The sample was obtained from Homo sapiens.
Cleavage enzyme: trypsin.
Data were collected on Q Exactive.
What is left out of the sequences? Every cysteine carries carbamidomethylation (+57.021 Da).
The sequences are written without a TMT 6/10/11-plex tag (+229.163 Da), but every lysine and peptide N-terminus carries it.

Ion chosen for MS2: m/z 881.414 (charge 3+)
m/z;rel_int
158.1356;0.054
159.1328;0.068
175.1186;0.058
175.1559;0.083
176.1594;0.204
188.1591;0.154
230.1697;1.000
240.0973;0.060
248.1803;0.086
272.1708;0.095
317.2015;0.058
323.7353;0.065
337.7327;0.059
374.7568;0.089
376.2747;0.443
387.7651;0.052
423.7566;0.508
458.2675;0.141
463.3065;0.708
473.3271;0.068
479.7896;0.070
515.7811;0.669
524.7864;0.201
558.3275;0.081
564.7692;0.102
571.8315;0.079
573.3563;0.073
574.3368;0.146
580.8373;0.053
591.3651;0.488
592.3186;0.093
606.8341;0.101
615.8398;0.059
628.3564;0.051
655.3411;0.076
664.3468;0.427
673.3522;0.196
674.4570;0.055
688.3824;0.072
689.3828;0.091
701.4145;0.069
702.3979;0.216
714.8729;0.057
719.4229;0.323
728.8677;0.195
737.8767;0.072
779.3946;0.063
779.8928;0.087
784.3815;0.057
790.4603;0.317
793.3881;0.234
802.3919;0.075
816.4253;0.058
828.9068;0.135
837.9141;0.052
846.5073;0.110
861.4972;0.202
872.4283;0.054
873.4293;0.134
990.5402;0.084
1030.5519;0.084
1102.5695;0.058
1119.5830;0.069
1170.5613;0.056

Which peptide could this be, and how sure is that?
{"SKGDS(ph)DIS(ph)DEEAAQQSK": 0.99}

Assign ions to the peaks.
376.27 -> y(1), 463.31 -> y(2), 591.37 -> y(3), 719.42 -> y(4), 790.46 -> y(5), 861.50 -> y(6), 990.54 -> y(7), 1119.58 -> y(8), 317.20 -> b(1), 674.46 -> b(2), 337.73 -> b(2) 2+, 846.51 -> b(4), 423.76 -> b(4) 2+, 564.77 -> b(6) 2+, 573.36 -> y(3)-H2O, 574.34 -> y(3)-NH3, 701.41 -> y(4)-H2O, 702.40 -> y(4)-NH3, 458.27 -> b(5)-H3PO4 2+, 1030.55 -> b(6)-H3PO4, 515.78 -> b(6)-H3PO4 2+, 230.17 -> whole tag

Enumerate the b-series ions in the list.
b1, b2, b4 and b6.